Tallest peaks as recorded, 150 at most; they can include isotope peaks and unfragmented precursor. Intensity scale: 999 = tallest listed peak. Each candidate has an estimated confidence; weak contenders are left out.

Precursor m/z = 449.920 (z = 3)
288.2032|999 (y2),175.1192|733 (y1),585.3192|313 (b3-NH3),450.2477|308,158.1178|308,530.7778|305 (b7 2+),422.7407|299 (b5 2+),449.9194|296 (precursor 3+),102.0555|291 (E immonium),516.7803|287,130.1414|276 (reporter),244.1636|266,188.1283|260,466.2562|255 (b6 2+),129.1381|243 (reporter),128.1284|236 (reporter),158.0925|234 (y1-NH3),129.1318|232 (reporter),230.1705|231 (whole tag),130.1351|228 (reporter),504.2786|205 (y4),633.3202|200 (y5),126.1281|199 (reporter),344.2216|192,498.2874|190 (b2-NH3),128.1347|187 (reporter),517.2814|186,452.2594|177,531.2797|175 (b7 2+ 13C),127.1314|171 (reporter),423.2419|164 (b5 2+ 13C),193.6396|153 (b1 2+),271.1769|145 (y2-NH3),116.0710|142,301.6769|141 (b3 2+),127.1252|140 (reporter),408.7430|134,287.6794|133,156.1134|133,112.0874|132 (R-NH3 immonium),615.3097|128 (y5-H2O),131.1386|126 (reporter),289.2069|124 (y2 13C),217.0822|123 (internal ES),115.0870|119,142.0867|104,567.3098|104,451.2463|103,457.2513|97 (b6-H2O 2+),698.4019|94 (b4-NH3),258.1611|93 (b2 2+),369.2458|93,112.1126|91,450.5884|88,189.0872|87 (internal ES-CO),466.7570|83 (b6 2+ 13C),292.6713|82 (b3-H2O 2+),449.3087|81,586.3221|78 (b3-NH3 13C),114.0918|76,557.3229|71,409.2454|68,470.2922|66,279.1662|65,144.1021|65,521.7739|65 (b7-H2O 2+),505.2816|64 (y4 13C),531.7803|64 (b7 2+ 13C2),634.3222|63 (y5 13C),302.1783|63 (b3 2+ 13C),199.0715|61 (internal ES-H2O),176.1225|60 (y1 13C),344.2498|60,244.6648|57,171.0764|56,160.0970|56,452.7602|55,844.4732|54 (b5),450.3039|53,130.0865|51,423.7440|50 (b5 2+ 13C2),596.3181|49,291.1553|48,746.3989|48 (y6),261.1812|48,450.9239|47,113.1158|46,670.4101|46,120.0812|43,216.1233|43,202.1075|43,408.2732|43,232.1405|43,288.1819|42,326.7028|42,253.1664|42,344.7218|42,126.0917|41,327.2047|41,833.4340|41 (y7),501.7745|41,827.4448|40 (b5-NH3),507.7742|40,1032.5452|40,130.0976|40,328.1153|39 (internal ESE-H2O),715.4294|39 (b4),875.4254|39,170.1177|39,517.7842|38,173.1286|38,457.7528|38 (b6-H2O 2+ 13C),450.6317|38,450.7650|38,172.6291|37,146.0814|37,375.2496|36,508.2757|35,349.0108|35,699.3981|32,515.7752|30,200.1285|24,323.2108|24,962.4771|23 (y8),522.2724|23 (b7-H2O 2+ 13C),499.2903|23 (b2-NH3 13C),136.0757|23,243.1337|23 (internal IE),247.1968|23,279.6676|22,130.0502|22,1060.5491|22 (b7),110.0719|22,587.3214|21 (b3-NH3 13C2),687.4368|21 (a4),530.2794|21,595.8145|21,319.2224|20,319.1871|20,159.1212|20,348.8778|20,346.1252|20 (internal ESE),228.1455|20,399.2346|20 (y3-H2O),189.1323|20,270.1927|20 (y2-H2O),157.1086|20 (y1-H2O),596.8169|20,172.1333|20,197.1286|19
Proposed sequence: (tmt)-RESIESEIR (confidence 0.99)
Calculated mass: 1346.7357 Da
Cleavages seen: 8 of 8
Organism: Mus musculus
Measured neutral mass: 1346.738 Da
Order taken from the database: none

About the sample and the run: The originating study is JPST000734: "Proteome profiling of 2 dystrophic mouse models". The sample was taken from Mus musculus. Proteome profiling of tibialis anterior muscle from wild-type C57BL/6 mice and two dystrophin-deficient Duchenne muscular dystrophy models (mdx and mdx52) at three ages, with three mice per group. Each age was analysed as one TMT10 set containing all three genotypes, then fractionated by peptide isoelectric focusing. Conditions of this sample: strain: C57BL/6 background; material: tibialis anterior muscle; health: mixed: healthy and Duchenne muscular dystrophy models; time: 16 weeks of age; multiplexed genotypes: wild type, mdx, mdx52 (3 mice each); fraction: IEF fraction 65. enzyme=trypsin. These are HCD spectra acquired on Q Exactive.